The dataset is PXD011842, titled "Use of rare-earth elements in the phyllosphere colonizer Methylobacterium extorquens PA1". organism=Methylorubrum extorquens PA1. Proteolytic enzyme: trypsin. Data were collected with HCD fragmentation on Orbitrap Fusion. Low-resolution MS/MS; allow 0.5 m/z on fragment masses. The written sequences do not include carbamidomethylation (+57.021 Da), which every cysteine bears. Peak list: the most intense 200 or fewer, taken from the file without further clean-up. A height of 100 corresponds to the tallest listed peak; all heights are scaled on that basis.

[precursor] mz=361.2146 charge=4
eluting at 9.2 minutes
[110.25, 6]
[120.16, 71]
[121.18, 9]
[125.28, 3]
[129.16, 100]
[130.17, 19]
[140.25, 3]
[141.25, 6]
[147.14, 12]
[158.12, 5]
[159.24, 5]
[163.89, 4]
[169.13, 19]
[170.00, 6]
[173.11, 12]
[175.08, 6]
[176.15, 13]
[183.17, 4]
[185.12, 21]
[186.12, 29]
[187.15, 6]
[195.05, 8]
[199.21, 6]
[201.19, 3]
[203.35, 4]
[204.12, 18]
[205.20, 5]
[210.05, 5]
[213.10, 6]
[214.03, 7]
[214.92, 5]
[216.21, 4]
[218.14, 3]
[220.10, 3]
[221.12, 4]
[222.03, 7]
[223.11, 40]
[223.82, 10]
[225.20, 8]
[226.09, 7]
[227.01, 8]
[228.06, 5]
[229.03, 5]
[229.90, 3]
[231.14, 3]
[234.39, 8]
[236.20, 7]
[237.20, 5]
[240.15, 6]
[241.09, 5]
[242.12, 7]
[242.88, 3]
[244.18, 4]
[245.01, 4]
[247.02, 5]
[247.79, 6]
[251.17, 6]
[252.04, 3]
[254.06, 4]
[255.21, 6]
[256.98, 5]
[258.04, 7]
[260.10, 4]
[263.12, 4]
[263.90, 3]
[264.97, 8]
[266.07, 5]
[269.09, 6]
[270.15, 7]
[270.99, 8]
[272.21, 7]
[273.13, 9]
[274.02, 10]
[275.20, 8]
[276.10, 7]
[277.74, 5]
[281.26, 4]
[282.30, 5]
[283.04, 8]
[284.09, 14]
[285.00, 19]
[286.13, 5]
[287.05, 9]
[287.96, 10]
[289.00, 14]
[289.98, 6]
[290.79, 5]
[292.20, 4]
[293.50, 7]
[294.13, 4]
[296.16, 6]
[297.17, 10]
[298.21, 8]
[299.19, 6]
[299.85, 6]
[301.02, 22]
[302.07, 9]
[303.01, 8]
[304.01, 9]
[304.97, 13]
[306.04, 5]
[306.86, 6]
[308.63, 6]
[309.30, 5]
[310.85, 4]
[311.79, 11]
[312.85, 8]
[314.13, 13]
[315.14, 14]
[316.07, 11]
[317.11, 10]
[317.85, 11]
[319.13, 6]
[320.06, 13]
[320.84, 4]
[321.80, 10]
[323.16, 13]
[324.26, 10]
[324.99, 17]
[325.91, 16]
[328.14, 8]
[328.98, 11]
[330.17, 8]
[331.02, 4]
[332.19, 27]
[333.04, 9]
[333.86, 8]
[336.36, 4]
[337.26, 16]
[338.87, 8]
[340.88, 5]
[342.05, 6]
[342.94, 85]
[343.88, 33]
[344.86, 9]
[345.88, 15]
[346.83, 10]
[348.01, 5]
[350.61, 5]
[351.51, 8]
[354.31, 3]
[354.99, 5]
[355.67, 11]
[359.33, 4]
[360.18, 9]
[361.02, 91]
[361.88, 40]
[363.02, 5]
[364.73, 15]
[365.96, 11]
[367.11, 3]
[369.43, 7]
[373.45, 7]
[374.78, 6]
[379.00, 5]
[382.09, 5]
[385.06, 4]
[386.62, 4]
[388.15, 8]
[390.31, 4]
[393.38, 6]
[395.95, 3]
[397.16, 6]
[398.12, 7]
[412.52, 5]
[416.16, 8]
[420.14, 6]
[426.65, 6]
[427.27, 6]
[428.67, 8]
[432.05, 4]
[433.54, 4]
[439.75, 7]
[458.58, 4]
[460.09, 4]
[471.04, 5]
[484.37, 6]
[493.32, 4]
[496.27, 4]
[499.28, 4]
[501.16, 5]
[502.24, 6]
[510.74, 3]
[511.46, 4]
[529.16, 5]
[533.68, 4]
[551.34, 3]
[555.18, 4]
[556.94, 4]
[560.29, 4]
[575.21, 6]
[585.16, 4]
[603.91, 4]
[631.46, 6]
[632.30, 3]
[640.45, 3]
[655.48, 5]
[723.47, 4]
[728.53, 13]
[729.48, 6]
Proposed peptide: KETGIGKPADLKGK
Certainty: near certain
Mods: none
Precursor error: -0.5 ppm
Intensity explained: 19%
Bonds covered: 6 of 13
Organism: Methylorubrum extorquens
Residues whose order the peaks leave open: K1-G4, I5-K7, P8-D10
Peaks accounted for: y1-H2O at 129.16; y1 at 147.14; y2-H2O at 186.12; y2 at 204.12; y4++ at 223.11; y3 at 332.19; y10+++ at 342.94; y7++ at 364.73; y7 at 728.53; y7 isotope at 729.48